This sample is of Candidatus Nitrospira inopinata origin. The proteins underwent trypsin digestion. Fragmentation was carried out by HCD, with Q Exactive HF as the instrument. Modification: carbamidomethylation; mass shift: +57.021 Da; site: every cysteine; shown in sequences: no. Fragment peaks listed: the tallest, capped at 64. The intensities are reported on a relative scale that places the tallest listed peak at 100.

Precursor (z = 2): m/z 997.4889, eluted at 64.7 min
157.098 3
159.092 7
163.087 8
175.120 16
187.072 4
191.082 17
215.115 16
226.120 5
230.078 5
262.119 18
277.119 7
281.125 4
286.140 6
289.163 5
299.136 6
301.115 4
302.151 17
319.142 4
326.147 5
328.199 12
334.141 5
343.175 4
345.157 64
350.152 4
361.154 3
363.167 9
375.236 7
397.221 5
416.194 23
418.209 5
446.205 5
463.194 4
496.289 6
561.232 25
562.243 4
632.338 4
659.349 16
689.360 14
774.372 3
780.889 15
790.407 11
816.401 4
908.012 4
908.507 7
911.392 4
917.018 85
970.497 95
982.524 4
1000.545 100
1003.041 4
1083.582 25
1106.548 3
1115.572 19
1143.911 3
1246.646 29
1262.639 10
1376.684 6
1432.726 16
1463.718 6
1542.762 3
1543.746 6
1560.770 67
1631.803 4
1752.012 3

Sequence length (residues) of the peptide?
17 residues long.

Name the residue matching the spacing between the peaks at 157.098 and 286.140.
The gap equals 129.042 and corresponds to glutamate (E), which has a residue mass of 129.043.

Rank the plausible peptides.
1) VGEFEWYIPVDLQEGGR (0.99)

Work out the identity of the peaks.
157.098: b2, 159.092: Imm-W, 175.120: y1, 215.115: y2-NH3, 286.140: b3, 289.163: y3, 334.141: internal GEF, 418.209: y4, 659.349: y6, 774.372: y7, 911.392: b7, 970.497: y9, 1083.582: y10, 1246.646: y11, 1432.726: y12, 1543.746: y13-H2O

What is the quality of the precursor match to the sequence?
The expected m/z is 997.4863, making the error +2.6 ppm.

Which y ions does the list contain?
y1, y3, y4, y6, y7, y9, y10, y11 and y12.